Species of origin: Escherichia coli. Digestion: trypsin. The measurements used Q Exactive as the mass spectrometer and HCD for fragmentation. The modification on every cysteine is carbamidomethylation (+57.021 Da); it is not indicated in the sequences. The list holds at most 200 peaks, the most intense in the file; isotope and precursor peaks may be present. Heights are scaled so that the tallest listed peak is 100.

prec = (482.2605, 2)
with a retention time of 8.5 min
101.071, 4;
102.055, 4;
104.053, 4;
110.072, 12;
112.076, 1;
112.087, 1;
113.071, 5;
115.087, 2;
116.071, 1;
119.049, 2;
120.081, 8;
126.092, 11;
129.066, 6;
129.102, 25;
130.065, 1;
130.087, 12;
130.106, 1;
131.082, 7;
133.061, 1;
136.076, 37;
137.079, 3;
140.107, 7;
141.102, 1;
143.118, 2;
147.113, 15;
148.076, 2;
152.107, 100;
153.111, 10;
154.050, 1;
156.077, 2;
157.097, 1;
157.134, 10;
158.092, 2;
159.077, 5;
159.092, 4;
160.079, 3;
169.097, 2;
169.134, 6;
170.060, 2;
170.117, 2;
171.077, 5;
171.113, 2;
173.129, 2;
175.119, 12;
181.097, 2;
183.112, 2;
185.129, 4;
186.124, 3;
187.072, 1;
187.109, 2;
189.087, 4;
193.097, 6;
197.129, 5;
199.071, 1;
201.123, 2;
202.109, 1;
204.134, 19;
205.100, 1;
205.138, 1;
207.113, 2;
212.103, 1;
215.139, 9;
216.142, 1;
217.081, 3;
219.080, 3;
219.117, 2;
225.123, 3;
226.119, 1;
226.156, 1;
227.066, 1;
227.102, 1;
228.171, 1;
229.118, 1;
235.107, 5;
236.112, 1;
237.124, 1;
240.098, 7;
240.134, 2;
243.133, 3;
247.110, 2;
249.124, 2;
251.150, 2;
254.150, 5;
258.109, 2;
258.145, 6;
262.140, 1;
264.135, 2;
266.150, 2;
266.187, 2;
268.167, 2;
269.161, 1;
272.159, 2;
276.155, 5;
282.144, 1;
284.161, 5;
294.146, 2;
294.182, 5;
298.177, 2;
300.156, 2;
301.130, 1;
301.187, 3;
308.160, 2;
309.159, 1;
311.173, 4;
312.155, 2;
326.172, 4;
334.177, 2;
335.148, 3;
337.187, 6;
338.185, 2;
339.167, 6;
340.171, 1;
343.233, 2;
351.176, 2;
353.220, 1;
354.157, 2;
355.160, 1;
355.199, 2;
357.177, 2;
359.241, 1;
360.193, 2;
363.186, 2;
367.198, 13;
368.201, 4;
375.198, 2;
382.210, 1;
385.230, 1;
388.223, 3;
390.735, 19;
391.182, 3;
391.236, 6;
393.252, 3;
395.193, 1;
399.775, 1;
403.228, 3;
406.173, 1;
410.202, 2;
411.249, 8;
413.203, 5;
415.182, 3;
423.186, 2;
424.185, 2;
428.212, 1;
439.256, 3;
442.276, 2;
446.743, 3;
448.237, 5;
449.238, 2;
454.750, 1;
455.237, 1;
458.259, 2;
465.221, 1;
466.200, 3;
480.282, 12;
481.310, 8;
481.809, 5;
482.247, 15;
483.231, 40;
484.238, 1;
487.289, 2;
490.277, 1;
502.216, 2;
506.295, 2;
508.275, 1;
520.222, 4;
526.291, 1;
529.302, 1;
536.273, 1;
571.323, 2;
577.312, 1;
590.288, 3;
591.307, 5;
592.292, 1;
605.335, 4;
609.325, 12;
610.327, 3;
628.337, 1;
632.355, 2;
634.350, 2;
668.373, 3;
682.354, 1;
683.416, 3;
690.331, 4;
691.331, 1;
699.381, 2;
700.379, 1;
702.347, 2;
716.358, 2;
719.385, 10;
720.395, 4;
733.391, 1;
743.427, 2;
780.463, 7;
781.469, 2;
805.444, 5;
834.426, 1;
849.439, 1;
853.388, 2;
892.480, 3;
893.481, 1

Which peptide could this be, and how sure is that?
#1 ASK(+68.03)ELYGK, 99%

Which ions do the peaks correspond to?
y1	147.113
y2	204.134
y3	367.198
y4	480.282
y5	609.325
y6	805.444
y6^2+	403.228
y7	892.480
y7^2+	446.743
b2	159.077
b3	355.199
y1-H2O	129.102
y1-NH3	130.087
y2-H2O	186.124
y2-NH3	187.109
y5-NH3	592.292
b3-H2O	337.187
a2	131.082
internal LYG	334.177
internal SK(+68.03)E-H2O	395.193
internal SK(+68.03)E	413.203
internal K(+68.03)EL	439.256
internal SK(+68.03)EL	526.291
immonium E	102.055
immonium Y	136.076
y1-H2O 13C	130.106
immonium Y 13C	137.079
y2 13C	205.138
y3 13C	368.201
y5 13C	610.327
y7 13C	893.481